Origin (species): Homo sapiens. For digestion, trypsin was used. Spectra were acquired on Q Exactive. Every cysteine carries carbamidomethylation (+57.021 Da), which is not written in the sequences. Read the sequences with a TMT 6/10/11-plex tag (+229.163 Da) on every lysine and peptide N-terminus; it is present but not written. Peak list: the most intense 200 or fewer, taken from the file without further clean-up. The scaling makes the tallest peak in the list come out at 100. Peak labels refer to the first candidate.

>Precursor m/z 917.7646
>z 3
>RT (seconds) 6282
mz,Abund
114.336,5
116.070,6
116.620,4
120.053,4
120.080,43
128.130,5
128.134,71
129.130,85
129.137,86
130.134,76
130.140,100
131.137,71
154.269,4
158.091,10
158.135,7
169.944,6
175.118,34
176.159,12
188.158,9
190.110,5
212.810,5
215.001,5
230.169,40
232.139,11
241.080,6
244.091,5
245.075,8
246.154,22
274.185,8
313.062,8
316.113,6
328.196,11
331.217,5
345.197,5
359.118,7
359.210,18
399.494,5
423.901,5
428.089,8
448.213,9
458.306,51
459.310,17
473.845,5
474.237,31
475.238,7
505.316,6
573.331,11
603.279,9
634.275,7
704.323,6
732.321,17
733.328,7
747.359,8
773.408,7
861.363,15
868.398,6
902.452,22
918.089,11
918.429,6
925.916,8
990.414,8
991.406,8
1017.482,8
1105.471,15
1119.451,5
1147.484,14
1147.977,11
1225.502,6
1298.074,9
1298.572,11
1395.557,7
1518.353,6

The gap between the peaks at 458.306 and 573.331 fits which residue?
The interval measures 115.025 and matches aspartate (D), residue mass 115.027.

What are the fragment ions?
128.13: reporter, 128.13: reporter, 129.13: reporter, 129.14: reporter, 130.13: reporter, 130.14: reporter, 131.14: reporter, 158.09: y1-17, 175.12: y1, 230.17: tag ion, 232.14: y2, 245.08: int(DE), 316.11: int(DEA), 328.20: y3-17, 331.22: a1, 359.21: b1, 458.31: y4, 459.31: y4+i, 474.24: b2, 475.24: b2+i, 573.33: y5, 603.28: b3, 704.32: a4, 732.32: b4, 733.33: b4+i, 773.41: y7, 861.36: b5, 902.45: y8, 990.41: b6, 1017.48: y9, 1119.45: b7, 1147.48: b15^2, 1147.98: b15^2+i

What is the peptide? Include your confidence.
EDEEEEEEEKDEAEDLLGR
Posterior probability: 99%